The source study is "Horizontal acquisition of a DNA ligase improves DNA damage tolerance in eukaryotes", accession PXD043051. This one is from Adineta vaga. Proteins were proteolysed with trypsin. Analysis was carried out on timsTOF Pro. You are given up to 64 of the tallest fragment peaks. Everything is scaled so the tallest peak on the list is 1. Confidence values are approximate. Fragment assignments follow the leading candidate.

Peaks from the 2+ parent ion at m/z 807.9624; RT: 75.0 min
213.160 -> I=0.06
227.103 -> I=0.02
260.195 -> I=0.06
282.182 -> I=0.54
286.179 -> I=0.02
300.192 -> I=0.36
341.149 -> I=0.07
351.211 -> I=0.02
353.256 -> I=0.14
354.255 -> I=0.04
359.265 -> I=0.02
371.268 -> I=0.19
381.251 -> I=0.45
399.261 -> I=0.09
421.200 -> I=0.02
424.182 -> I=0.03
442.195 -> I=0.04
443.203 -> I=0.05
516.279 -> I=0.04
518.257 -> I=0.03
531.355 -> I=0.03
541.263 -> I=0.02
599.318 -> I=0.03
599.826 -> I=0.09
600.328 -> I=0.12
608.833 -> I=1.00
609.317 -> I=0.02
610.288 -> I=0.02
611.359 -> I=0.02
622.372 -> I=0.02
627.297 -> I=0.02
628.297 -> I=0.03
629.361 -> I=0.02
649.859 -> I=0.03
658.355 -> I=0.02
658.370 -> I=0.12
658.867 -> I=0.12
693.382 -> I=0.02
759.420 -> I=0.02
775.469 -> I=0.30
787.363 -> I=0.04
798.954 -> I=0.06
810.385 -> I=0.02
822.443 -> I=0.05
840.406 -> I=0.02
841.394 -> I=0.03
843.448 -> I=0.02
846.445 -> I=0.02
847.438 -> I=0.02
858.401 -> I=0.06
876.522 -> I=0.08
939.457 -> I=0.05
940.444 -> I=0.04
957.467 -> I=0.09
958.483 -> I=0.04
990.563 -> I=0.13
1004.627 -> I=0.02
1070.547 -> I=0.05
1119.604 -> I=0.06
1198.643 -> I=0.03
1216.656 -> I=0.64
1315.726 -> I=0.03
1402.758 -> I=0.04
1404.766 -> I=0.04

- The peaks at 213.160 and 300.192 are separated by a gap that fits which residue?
  The residue matching the gap of 87.032 is serine (S), residue mass 87.032.

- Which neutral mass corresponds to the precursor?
  The calculation (m/z − 1.00728) × 2 returns 1613.910 Da.

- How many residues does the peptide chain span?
  Peptide length = 15 residues.

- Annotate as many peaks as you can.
  260.20 [y2 +LK], 359.27 [y3 +V], 531.36 [y5 +TA], 775.47 [y7 +PF], 876.52 [y8 +T], 990.56 [y9 +N], 1119.60 [y10 +E], 1216.66 [y11 +P], 608.83 [y11(2+)], 1315.73 [y12 +V], 658.37 [y12(2+)], 1402.76 [y13 +S], 213.16 [b2 +VL], 300.19 [b3 +S], 399.26 [b4 +V], 1198.64 [y11-H2O], 599.83 [y11-H2O(2+)], 649.86 [y12-NH3(2+)], 282.18 [b3-H2O], 381.25 [b4-H2O], 822.44 [b8-H2O], 371.27 [a4], 798.95 [precursor-H2O(2+)], 227.10 [internal PE], 341.15 [internal PEN], 442.20 [internal PENT], 516.28 [internal PFTAV], 629.36 [internal PFTAVL], 600.33 [y11-H2O(2+)+i], 658.87 [y12(2+)+i]

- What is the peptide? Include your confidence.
  VLSVPENTPFTAVLK, 0.99

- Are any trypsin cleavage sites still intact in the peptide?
  None were missed.

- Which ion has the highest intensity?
  Assignment for m/z 608.833: y11(2+), i.e. the last 11 residues (PENTPFTAVLK), charge 2+.

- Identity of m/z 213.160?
  That peak, m/z 213.160, is b2: the first 2 residues (VL), charge 1+.